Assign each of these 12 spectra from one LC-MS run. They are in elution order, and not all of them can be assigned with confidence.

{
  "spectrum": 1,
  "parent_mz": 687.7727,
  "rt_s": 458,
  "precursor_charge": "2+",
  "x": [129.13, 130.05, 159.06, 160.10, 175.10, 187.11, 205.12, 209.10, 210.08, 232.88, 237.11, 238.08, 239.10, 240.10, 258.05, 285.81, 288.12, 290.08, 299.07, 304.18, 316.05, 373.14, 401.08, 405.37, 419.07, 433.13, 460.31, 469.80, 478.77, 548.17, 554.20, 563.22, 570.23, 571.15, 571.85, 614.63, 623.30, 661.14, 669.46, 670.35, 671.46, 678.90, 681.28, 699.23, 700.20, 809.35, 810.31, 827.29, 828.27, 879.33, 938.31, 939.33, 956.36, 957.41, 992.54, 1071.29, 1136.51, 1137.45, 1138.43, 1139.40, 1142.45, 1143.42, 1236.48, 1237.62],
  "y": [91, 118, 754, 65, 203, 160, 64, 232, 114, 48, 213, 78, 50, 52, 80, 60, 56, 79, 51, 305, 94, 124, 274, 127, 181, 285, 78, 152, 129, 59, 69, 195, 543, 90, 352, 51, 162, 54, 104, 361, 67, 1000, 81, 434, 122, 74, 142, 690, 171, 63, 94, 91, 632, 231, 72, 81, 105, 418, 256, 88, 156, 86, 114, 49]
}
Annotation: imm W at 159.06, y1+ at 175.10, a2+ at 205.12, b2+ at 232.88, y2+ at 304.18, b3-H2O+ at 401.08, b3+ at 419.07, y3+ at 433.13, y7-H2O++ at 469.80, y7++ at 478.77, b4+ at 548.17, y4+ at 570.23, y4+ isotope at 571.15, y8++ at 571.85, y9++ at 623.30, parent-H2O++ at 678.90, y5-H2O+ at 681.28, y5+ at 699.23, y5+ isotope at 700.20, y6-H2O+ at 809.35, y6-NH3+ at 810.31, y6+ at 827.29, y6+ isotope at 828.27, y7-H2O+ at 938.31, y7+ at 956.36, y7+ isotope at 957.41, b8+ at 1071.29, y8+ at 1142.45, y8+ isotope at 1143.42
Sequences that fit:
1. ECWEQEHEER (prob. 0.99)

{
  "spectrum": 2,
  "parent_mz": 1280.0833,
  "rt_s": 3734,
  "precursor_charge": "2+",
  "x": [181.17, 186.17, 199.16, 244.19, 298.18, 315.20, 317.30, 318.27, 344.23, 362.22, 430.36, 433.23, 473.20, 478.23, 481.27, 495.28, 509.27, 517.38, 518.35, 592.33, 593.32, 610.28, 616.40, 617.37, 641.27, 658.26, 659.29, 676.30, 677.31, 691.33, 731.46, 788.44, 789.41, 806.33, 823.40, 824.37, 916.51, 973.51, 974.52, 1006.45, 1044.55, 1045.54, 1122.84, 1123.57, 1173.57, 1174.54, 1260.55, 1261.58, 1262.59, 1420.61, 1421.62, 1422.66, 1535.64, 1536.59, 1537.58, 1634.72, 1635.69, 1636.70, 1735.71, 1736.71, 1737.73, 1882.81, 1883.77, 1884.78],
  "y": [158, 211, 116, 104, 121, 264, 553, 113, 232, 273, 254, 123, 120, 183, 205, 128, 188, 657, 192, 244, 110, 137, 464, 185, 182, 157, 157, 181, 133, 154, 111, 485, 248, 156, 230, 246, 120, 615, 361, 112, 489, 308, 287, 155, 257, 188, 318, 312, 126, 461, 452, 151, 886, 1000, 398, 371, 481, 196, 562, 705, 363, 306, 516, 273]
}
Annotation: b2+ at 186.17, b3-NH3+ at 298.18, b3+ at 315.20, y3+ at 317.30, y4+ at 430.36, b5-H2O+ at 495.28, y5+ at 517.38, y5+ isotope at 518.35, y6+ at 616.40, y6+ isotope at 617.37, b6-H2O+ at 658.26, b6+ at 676.30, y7+ at 731.46, y8+ at 788.44, y8+ isotope at 789.41, b7-NH3+ at 806.33, b7+ at 823.40, y9+ at 916.51, y10+ at 973.51, y10+ isotope at 974.52, b9-NH3+ at 1006.45, y11+ at 1044.55, y11+ isotope at 1045.54, y21++ at 1122.84, y12+ at 1173.57, y12+ isotope at 1174.54, y13+ at 1260.55, y13+ isotope at 1261.58, y14+ at 1420.61, y14+ isotope at 1421.62, y15+ at 1535.64, y15+ isotope at 1536.59, y16+ at 1634.72, y17+ at 1735.71, y17+ isotope at 1736.71, y18+ at 1882.81
Sequences that fit:
1. ANEPTYFTVDC[+57.0215]SEAGQGDVSIGIK isolated at M+1 (prob. 0.35)
2. ANEPTYFTVDC[+57.0215]SEAGQ[+0.9840]GDVSIGIK (prob. 0.25)
The extra dalton could be deamidation or an isotope peak.

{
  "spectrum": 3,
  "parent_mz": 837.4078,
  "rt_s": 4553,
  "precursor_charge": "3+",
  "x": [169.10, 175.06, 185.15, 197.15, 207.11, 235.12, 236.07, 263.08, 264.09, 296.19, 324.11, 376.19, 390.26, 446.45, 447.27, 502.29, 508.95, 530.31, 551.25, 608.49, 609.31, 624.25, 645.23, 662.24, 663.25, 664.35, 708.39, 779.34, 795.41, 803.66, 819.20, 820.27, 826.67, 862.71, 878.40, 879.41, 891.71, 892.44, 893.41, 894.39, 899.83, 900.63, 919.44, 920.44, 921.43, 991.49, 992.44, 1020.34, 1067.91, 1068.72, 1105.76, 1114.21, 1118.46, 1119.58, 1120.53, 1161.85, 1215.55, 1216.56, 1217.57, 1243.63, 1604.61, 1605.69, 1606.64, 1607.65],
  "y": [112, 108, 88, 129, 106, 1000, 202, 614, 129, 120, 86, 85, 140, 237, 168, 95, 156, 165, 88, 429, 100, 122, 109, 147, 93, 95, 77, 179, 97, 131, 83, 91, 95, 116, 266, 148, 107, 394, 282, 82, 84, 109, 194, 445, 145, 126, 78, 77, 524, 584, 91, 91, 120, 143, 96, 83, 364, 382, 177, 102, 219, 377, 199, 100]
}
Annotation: no ion series assigned
Sequences that fit: not identified

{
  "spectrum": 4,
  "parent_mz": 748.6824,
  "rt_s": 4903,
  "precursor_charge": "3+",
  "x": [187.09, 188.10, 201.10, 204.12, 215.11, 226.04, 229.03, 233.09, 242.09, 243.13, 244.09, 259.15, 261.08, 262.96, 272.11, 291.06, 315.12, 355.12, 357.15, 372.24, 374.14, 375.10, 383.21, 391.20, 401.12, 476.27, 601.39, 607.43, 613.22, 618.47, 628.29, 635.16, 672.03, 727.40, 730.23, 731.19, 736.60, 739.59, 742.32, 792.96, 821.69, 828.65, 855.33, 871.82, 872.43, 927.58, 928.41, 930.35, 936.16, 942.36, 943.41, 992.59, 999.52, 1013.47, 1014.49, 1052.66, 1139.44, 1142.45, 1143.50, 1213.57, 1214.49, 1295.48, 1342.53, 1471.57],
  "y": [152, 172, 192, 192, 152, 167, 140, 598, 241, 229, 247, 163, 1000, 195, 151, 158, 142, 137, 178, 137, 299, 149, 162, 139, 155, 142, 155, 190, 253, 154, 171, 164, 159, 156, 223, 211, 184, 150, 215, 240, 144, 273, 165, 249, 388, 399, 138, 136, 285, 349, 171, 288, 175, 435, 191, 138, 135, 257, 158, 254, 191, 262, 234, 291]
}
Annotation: y2-NH3+ at 187.09, y2+ at 204.12, a2+ at 233.09, b2+ at 261.08, y3-H2O+ at 315.12, b3+ at 374.14, y4+ at 476.27, y11++ or b11-H2O++ at 607.43, y5+ at 613.22, y12++ at 672.03, y13-H2O++ at 727.40, y13++ at 736.60, y6+ at 742.32, y14++ at 792.96, y15++ at 828.65, y7+ at 855.33, y16++ at 871.82, y17++ at 936.16, y8+ at 942.36, y8+ isotope at 943.41, y18++ at 992.59, y9+ at 1013.47, y9+ isotope at 1014.49, y10+ at 1142.45, y10+ isotope at 1143.50, y11+ at 1213.57, y11+ isotope at 1214.49, y12+ at 1342.53, y13+ at 1471.57
Sequences that fit:
1. MELQSALEEAEASLEHE[+14.0157]EGK (prob. 0.60)
2. MELQSALEEAEASLEHEE[+14.0157]GK (prob. 0.30)
The doubt is over which residue is modified.

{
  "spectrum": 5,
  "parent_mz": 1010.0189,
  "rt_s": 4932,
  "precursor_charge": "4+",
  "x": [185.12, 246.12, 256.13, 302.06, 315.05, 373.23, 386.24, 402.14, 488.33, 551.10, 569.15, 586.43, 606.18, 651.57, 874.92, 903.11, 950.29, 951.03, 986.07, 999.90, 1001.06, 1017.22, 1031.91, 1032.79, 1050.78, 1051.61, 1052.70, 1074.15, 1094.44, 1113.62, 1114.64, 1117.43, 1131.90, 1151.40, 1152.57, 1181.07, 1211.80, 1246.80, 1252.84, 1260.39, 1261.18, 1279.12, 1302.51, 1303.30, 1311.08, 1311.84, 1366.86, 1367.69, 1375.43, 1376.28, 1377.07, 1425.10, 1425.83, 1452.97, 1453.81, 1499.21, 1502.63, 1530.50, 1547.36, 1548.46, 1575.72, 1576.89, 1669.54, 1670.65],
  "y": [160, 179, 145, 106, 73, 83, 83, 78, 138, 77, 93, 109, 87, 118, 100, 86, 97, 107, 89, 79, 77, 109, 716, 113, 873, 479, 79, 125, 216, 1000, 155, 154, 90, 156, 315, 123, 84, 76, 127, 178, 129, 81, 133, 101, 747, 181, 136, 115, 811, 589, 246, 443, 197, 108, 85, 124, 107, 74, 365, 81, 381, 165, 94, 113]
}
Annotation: b2+ at 185.12, y2+ at 246.12, b3+ at 256.13, y4+ at 488.33, b18++ at 903.11, y27+++ at 1031.91, y30+++ at 1113.62, y19++ at 1117.43, y31+++ at 1151.40, y20++ at 1152.57, y23++ at 1311.08, y24-H2O++ at 1366.86, y24++ at 1375.43, y25++ at 1425.10, b28-H2O++ at 1452.97, y26++ at 1499.21, y27++ at 1547.36, y28++ at 1575.72
Sequences that fit:
1. IAAENSIGMGPFVETSEALVIREPITVPER[+0.9840]PEDLEVK (prob. 0.25)

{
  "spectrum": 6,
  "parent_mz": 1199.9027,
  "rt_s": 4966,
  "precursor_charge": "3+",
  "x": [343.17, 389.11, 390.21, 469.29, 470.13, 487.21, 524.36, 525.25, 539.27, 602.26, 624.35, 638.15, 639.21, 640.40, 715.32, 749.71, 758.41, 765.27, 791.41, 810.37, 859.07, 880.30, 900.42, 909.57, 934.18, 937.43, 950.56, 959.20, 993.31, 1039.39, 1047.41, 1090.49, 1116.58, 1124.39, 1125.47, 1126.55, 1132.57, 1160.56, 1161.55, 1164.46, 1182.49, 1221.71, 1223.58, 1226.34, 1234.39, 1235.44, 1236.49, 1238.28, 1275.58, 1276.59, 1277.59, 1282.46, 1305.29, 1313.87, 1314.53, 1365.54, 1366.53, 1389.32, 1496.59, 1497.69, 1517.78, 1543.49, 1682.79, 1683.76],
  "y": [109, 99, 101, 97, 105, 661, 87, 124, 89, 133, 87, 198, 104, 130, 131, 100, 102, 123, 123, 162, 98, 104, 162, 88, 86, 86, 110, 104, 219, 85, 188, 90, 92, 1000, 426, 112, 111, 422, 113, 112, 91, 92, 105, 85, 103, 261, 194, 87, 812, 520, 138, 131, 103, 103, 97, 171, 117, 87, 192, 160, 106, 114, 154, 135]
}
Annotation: y3+ at 390.21, y4+ at 487.21, b9++ at 524.36, y5+ at 602.26, b13++ at 715.32, y6+ at 765.27, b16++ at 859.07, y7+ at 880.30, b17-H2O++ at 900.42, b17++ at 909.57, b18++ at 959.20, b9+ at 1047.41, b21-H2O++ at 1116.58, y9+ at 1124.39, a10+ at 1132.57, b10+ at 1160.56, b10+ isotope at 1161.55, y10+ at 1235.44, y10+ isotope at 1236.49, b11+ at 1275.58, b11+ isotope at 1276.59
Sequences that fit:
1. YC[+57.0215]VRPNSGIIDPGSTVTVSVM[+15.9949]LQ[-17.0265]PFDYDPNEK (prob. 0.65)

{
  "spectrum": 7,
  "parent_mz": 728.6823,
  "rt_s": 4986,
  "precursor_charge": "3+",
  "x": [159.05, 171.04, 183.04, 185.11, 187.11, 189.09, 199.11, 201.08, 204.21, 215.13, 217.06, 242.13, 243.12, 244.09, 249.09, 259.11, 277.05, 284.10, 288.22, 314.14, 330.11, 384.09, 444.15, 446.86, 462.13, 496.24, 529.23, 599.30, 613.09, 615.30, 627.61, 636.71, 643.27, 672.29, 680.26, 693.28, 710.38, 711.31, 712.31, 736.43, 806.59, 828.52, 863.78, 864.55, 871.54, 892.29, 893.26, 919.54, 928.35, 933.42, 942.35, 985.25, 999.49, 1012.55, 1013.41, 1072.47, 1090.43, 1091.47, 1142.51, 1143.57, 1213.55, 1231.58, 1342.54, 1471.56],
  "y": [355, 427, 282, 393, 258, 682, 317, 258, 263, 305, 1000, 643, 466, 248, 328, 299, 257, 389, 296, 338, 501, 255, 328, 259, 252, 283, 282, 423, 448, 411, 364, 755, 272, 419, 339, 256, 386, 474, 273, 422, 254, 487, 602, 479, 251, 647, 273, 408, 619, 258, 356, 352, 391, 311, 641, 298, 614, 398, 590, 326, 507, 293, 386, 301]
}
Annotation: y2-NH3+ at 187.11, a2+ at 189.09, y2+ at 204.21, b2+ at 217.06, b3+ at 330.11, y4+ at 462.13, b5+ at 529.23, y5+ at 599.30, b13++ or y12++ at 672.29, y13++ at 736.43, y15++ at 828.52, y16++ at 863.78, y8+ at 928.35, y9+ at 999.49, y10+ at 1142.51, y10+ isotope at 1143.57, y11+ at 1213.55, y12+ at 1342.54, y13+ at 1471.56
Sequences that fit:
1. SELQAALEEAE[+14.0157]ASLEHEEGK (prob. 0.55)
2. SELQAALEEAEASLE[+14.0157]HEEGK (prob. 0.30)
The doubt is over which residue is modified.

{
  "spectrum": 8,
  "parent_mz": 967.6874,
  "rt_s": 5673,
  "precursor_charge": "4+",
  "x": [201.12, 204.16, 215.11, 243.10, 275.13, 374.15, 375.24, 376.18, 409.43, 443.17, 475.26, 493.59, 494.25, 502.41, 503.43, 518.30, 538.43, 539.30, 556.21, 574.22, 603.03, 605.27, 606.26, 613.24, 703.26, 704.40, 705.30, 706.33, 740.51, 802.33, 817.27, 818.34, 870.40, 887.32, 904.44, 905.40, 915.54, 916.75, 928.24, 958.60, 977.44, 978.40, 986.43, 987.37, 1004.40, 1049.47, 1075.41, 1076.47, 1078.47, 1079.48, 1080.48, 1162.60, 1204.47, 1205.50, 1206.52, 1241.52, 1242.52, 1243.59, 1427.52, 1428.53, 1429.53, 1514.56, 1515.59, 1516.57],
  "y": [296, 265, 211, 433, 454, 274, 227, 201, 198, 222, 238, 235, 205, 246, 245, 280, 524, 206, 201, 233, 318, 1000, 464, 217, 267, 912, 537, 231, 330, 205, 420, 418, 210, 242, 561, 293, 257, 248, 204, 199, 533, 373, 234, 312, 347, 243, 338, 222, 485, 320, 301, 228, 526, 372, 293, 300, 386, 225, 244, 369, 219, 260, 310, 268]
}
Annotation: y2+ at 204.16, y3+ at 275.13, b3+ at 374.15, y8++ at 409.43, b4-H2O+ at 443.17, y5+ at 518.30, b5-H2O+ at 556.21, b5+ at 574.22, y6+ at 605.27, y6+ isotope at 606.26, b6+ at 703.26, y7+ at 704.40, y7+ isotope at 705.30, y8+ at 817.27, b8-H2O+ at 887.32, y9+ at 977.44, y9+ isotope at 978.40, b9-H2O+ at 986.43, b9-NH3+ at 987.37, b9+ at 1004.40, b10+ at 1075.41, b10+ isotope at 1076.47, y10+ at 1078.47, y10+ isotope at 1079.48, b11+ at 1204.47, b11+ isotope at 1205.50, y11+ at 1241.52, y13+ at 1427.52, y14+ at 1514.56
Sequences that fit:
1. C[+57.0215]NVSLEDSVAELELFDVDTSQSGEYTC[+57.0215]IVSNEAGK isolated at M+2 (prob. 0.98)

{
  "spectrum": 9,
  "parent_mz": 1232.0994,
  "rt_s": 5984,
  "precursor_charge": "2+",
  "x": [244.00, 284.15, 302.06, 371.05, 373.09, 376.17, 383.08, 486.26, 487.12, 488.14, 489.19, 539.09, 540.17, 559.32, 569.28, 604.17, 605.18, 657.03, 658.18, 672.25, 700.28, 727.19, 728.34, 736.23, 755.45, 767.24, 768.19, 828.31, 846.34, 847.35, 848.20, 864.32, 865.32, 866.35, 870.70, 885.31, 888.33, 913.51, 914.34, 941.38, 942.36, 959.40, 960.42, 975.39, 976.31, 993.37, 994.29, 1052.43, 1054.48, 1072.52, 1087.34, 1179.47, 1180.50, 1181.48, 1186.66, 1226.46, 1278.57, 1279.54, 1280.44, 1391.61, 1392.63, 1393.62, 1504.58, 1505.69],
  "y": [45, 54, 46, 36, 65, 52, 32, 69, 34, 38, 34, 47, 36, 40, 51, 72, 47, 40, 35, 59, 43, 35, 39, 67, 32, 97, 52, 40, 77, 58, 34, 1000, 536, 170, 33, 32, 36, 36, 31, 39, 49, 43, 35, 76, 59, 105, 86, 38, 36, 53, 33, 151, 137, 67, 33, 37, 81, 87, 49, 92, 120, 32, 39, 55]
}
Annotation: y3-NH3+ at 244.00, b3-H2O+ at 284.15, b3+ at 302.06, y4+ at 376.17, b4-H2O+ at 383.08, y5+ at 539.09, a6+ at 559.32, b6-H2O+ at 569.28, y7+ at 767.24, y7+ isotope at 768.19, y8-H2O+ at 846.34, y8+ at 864.32, y8+ isotope at 865.32, b8+ at 888.33, b9-H2O+ at 941.38, b9+ at 959.40, y9-H2O+ at 975.39, y9+ at 993.37, b10-H2O+ at 1054.48, b10+ at 1072.52, y10+ at 1179.47, y10+ isotope at 1180.50, y11+ at 1278.57, y12+ at 1391.61
Sequences that fit:
1. ITSVGEDWAILVWEPPMYDGGK (prob. 0.99)

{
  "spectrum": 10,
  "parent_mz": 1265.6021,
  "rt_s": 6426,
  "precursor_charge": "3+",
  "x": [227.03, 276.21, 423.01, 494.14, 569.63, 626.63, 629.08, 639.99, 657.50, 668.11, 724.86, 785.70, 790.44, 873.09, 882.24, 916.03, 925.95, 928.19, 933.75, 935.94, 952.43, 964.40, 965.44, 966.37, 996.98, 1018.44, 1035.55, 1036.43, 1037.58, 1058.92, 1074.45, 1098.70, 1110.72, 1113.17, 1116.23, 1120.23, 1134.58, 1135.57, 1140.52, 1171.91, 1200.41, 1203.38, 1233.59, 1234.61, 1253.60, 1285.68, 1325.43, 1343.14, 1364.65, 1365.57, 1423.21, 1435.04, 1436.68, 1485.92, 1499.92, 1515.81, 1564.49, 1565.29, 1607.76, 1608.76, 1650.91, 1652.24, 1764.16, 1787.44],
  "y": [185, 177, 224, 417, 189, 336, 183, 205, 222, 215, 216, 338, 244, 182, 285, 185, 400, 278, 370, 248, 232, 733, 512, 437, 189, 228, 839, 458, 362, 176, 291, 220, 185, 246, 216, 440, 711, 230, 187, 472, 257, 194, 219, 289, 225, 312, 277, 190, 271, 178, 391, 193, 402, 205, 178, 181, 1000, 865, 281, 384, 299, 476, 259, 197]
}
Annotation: no ion series assigned
Sequences that fit: not identified

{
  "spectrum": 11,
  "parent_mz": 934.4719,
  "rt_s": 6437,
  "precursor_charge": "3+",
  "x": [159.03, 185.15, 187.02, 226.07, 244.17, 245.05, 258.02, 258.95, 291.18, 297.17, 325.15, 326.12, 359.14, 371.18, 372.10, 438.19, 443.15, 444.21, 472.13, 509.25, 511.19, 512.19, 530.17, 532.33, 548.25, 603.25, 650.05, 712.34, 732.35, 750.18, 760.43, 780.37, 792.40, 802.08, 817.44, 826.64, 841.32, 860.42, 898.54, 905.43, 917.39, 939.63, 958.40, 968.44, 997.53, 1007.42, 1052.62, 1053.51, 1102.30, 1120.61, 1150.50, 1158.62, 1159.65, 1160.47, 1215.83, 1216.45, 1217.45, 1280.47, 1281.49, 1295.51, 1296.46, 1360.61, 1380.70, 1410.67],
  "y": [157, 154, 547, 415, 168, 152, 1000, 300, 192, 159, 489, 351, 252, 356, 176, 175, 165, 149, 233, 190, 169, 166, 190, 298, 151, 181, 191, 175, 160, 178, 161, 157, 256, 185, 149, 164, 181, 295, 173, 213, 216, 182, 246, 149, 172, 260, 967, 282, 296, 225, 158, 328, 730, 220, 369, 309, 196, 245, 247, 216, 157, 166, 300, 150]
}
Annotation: a2+ at 159.03, b2+ at 187.02, b3+ at 258.02, y3+ at 291.18, b4+ at 371.18, b16++ at 817.44, y15++ at 841.32, y17++ at 958.40, y19++ at 1052.62, y9+ at 1053.51, y20++ at 1102.30, b11+ at 1120.61, y10-H2O+ or y21-H2O++ at 1150.50, y21++ at 1159.65, y22++ at 1215.83, y11+ at 1281.49, y12+ at 1380.70
Sequences that fit:
1. DAAIIDVTSSFTSLVLDNVN[+0.9840]RYDSGK (prob. 0.55)
2. DAAIIDVTSSFTSLVLDN[+0.9840]VNRYDSGK (prob. 0.35)
The doubt is over which residue is modified.

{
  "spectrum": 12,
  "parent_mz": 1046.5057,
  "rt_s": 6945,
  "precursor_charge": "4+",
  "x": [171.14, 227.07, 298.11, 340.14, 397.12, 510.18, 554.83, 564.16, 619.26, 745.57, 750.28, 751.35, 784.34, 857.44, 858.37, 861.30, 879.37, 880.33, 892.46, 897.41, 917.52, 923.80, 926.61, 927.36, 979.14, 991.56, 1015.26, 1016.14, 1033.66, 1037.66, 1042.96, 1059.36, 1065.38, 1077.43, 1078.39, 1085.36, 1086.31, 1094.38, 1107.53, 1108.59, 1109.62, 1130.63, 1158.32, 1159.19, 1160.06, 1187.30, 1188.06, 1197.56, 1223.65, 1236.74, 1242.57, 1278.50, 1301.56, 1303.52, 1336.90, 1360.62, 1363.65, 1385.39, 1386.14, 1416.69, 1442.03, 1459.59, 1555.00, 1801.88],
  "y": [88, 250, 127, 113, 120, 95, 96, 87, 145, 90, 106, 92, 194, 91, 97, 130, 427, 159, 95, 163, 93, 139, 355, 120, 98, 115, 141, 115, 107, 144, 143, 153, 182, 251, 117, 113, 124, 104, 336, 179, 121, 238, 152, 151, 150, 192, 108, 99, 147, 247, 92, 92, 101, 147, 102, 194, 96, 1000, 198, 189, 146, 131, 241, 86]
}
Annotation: b6+ at 619.26, b7+ at 750.28, b8+ at 861.30, b10+ at 1059.36, y18++ at 1065.38, b20++ or y9-NH3+ at 1077.43, y9+ at 1094.38, y19++ at 1130.63, y20++ at 1187.30, y10+ at 1223.65, y21++ at 1236.74, b12+ at 1301.56, y23++ at 1336.90, y11+ at 1360.62, y24++ at 1385.39, y25++ at 1442.03, y12+ at 1459.59, y15+ at 1801.88
Sequences that fit:
1. HPAELAME[-18.0106]PTP[+15.9949]ELPAEVLMVEVENVVHEDFQVTEEVK (prob. 0.30)
2. HPAELAME[-18.0106]P[+15.9949]TPELPAEVLMVEVENVVHEDFQVTEEVK (prob. 0.10)
The doubt is over which residue is modified.

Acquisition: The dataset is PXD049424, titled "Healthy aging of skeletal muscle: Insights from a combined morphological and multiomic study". The sample material stems from Homo sapiens. Conditions of this sample: material: skeletal muscle biopsy; clinical group: healthy (no neuromuscular disorder); extract: whole tissue protein lysate, tryptic digest. Proteolytic enzyme: trypsin. MS2 spectra: HCD, acquired on Orbitrap Fusion Lumos. The fragment scans are low resolution (about ±0.5 m/z).